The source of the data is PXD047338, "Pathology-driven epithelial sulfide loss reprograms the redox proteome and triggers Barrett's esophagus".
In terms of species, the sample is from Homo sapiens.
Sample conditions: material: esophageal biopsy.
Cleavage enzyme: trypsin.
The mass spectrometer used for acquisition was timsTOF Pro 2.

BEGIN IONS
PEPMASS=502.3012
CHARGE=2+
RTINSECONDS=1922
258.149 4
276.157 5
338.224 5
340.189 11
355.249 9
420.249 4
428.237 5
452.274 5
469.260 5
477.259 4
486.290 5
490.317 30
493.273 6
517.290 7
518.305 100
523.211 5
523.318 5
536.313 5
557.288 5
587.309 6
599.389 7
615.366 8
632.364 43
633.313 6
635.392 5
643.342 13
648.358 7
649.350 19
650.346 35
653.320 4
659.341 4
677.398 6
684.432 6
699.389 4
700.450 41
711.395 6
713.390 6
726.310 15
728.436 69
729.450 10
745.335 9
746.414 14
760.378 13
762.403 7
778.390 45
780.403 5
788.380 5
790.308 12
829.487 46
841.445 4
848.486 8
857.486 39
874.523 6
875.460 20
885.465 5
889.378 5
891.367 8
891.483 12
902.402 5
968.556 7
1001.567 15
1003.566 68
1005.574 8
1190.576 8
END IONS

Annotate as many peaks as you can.
  518.305 b4
  728.436 b6
  829.487 y7-H2O
  700.450 a6
  857.486 b7
  649.350 y5
  355.249 b3
  615.366 b5
  276.157 y2
  338.224 b3-NH3
  486.290 y4
  469.260 y4-NH3
  420.249 b7-H2O^2+
  258.149 y2-H2O

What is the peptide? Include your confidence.
RVVYPLEK
Match probability: 0.95
Other possibilities: none close

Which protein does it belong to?
H/ACA ribonucleoprotein complex subunit DKC1 (DKC1, O60832), residues 284 to 291.

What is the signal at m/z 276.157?
mz=276.157; ion=y2; description=the last 2 residues (EK), charge 1+

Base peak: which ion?
m/z 518.305 corresponds to b4, i.e. the first 4 residues (RVVY), charge 1+.

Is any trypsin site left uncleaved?
The count is 1, after R1.